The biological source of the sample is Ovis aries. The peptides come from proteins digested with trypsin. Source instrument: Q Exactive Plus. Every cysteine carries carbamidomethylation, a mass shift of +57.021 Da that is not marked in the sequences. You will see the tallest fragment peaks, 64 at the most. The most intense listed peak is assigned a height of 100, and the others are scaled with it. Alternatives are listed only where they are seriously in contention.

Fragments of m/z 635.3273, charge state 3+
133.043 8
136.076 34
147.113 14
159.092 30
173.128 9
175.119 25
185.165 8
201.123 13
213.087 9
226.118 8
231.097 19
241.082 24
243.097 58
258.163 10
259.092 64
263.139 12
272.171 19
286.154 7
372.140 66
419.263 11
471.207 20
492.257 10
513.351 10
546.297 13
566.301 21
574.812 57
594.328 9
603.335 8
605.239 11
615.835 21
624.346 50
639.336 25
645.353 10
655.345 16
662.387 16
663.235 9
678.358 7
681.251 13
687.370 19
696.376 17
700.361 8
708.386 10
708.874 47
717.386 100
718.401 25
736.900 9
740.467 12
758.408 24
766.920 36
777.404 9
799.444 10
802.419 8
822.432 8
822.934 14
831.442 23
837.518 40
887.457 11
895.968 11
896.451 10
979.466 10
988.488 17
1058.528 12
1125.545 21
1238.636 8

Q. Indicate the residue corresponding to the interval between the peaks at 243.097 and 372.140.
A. Here the gap is 129.043, a match for glutamate (E) with its residue mass of 129.043.

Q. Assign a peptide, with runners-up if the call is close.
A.
- [+42.0106]-AEEVWVGSWRPHRPR (near certain)

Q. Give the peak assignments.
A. 159.092 = Imm-W | 175.119 = y1 | 231.097 = int EE-CO | 241.082 = int EE-H2O | 243.097 = b2 | 259.092 = int EE | 272.171 = y2 | 286.154 = int VW | 372.140 = b3 | 471.207 = b4 | 546.297 = y8^2+ | 566.301 = y9-NH3^2+ | 574.812 = y9^2+ | 615.835 = y10-NH3^2+ | 624.346 = y10^2+ | 645.353 = y5-NH3 | 662.387 = y5 | 708.386 = y11-H2O^2+ | 708.874 = y11-NH3^2+ | 717.386 = y11^2+ | 758.408 = y12-NH3^2+ | 766.920 = y12^2+ | 822.432 = y13-H2O^2+ | 822.934 = y13-NH3^2+ | 831.442 = y13^2+ | 887.457 = y14-NH3^2+ | 895.968 = y14^2+